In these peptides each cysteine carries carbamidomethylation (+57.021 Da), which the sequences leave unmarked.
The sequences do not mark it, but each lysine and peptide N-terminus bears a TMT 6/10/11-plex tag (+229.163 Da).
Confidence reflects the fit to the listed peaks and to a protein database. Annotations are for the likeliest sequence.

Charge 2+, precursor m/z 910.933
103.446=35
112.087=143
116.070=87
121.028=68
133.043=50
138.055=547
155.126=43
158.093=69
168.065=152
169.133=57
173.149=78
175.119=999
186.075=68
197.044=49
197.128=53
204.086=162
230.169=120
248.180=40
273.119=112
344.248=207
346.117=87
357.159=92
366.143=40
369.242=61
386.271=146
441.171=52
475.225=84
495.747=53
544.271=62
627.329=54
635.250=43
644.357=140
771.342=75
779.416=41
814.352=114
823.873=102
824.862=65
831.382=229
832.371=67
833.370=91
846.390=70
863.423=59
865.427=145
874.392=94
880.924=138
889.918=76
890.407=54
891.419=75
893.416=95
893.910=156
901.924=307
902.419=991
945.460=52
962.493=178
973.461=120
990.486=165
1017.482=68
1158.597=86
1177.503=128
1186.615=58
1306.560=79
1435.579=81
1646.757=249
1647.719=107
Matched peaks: {"imm R-NH3": 112.087, "imm C(cam)": 133.043, "y1-NH3": 158.093, "internal VP-CO": 169.133, "y1": 175.119, "internal VP": 197.128, "intact tag": 230.169, "y2-NH3": 273.119, "internal CGQ": 346.117, "internal PVC": 357.159, "b1": 386.271, "y4": 475.225, "b6 2+": 495.747, "b7 2+": 544.271, "b3-NH3": 627.329, "y5": 635.250, "b3": 644.357, "y7-NH3": 814.352, "b12 2+": 823.873, "y7": 831.382, "a5": 863.423, "b5-NH3": 874.392, "b5": 891.419, "parent-H2O 2+": 901.924, "parent-NH3 2+": 902.419, "a6": 962.493, "b6-NH3": 973.461, "b6": 990.486, "y9": 1017.482, "y10": 1177.503, "b8": 1186.615, "y11": 1306.560, "y12": 1435.579, "b12": 1646.757}
Likeliest peptide: REECSVPVCGQDR (confidence 99%)
Modified residues: only the fixed ones
Theoretical neutral mass: 1819.8508 Da
Intensity explained: 64%
Bond coverage: 10 of 12
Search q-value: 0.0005
From protein: Prothrombin (F2, P00735)
Residues: 179-191
Precursor neutral mass: 1819.851 Da
Order not shown by the fragments: G10-D12

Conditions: Sample from Bos taurus. The sample: strain: Holstein; material: blood plasma. Digested with trypsin. Instrument = Q Exactive Plus.